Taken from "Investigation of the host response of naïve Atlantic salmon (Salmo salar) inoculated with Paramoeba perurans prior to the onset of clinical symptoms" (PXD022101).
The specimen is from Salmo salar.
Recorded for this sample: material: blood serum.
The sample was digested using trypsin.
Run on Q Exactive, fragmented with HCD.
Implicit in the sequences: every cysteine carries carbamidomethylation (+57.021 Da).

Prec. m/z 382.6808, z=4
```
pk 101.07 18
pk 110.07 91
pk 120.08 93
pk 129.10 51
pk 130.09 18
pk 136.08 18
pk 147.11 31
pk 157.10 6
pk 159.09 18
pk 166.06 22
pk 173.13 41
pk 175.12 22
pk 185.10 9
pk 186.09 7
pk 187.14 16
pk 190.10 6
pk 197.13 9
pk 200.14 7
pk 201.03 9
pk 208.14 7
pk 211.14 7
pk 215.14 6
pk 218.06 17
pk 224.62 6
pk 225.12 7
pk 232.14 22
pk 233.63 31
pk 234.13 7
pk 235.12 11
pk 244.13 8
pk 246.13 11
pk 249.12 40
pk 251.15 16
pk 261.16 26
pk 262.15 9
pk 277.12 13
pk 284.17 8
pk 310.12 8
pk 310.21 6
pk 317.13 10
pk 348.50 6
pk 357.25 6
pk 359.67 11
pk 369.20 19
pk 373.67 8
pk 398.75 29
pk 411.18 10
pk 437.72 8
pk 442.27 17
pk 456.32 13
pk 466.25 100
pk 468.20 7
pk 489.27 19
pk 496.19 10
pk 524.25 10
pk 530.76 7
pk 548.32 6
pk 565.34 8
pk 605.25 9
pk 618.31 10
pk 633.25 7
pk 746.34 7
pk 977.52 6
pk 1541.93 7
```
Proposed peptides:
1) GCIHWGDHVPHGR - almost certain
Calculated monoisotopic mass: 1526.6949 Da
Measured neutral mass: 1526.694 Da
Order not shown by the fragments: G1-C2, I3-H4, G6-V9
Fragment annotation:
```
pk 101.07 18 ?
pk 110.07 91 immonium H
pk 120.08 93 ?
pk 129.10 51 ?
pk 130.09 18 ?
pk 136.08 18 ?
pk 147.11 31 ?
pk 157.10 6 ?
pk 159.09 18 immonium W
pk 166.06 22 ?
pk 173.13 41 ?
pk 175.12 22 y1
pk 185.10 9 y3^2
pk 186.09 7 ?
pk 187.14 16 ?
pk 190.10 6 ?
pk 197.13 9 ?
pk 200.14 7 ?
pk 201.03 9 ?
pk 208.14 7 ?
pk 211.14 7 ?
pk 215.14 6 ?
pk 218.06 17 b2
pk 224.62 6 ?
pk 225.12 7 ?
pk 232.14 22 y2
pk 233.63 31 y4^2
pk 234.13 7 ?
pk 235.12 11 ?
pk 244.13 8 ?
pk 246.13 11 ?
pk 249.12 40 ?
pk 251.15 16 ?
pk 261.16 26 ?
pk 262.15 9 ?
pk 277.12 13 ?
pk 284.17 8 ?
pk 310.12 8 internal GDH
pk 310.21 6 ?
pk 317.13 10 ?
pk 348.50 6 ?
pk 357.25 6 ?
pk 359.67 11 ?
pk 369.20 19 y3
pk 373.67 8 ?
pk 398.75 29 ?
pk 411.18 10 internal CIH
pk 437.72 8 y8^2
pk 442.27 17 ?
pk 456.32 13 ?
pk 466.25 100 y4
pk 468.20 7 b4
pk 489.27 19 ?
pk 496.19 10 internal HWGD
pk 524.25 10 ?
pk 530.76 7 y9^2
pk 548.32 6 ?
pk 565.34 8 ?
pk 605.25 9 ?
pk 618.31 10 ?
pk 633.25 7 ?
pk 746.34 7 ?
pk 977.52 6 ?
pk 1541.93 7 ?
```